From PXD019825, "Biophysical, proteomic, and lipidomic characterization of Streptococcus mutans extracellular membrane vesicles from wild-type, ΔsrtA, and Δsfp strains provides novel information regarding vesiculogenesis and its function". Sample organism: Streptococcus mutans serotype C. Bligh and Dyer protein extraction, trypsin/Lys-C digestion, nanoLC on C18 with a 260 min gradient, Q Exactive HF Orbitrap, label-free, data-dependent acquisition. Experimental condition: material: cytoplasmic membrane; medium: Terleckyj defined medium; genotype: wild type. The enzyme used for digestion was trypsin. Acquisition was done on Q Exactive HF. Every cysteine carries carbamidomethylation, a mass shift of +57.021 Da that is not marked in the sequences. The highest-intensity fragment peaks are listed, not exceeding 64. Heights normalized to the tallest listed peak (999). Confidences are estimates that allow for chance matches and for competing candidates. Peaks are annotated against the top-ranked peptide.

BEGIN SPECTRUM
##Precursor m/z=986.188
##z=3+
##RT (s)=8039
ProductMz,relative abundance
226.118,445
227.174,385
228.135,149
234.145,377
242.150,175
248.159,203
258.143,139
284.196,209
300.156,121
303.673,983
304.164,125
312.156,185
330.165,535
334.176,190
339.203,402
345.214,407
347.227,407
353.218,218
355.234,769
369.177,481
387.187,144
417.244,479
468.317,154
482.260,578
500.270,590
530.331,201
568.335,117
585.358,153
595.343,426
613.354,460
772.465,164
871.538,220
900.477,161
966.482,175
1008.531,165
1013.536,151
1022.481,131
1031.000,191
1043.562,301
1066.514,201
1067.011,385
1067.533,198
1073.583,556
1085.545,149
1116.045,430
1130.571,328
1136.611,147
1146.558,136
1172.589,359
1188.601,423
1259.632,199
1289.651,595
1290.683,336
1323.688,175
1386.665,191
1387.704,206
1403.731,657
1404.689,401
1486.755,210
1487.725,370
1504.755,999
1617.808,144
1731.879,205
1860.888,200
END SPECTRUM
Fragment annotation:
ion	m/z
y2	304.16
y3	417.24
y4	530.33
y6	772.47
y7	871.54
y9	1073.58
y10	1188.60
y11	1289.65
y12	1403.73
y13	1504.76
y15	1731.88
y17++	966.48
y18++	1031.00
y19++	1066.51
y20++	1116.05
y21++	1172.59
b3	284.20
b5	500.27
b6	613.35
y12-NH3	1386.67
y13-H2O	1486.76
y13-NH3	1487.73
y18-NH3++	1022.48
b4-H2O	353.22
b5-H2O	482.26
b6-H2O	595.34
a6	585.36
int II	227.17
int NL	228.14
int GLS	258.14
int VAE	300.16
int LSE-H2O	312.16
int LSE	330.17
int GLSE	387.19
y19++ iso1	1067.01
Peptide matches:
1. LGLSEIIVAEAENLTNTDSDVNKIIER (99%)
Backbone bonds with an ion: 18 of 26 | Measured neutral mass: 2955.542 Da | Stretches of unproven order: L1-L3, S4-E5, A11-E12, N13-L14, S19-D20, N22-K23, E26-R27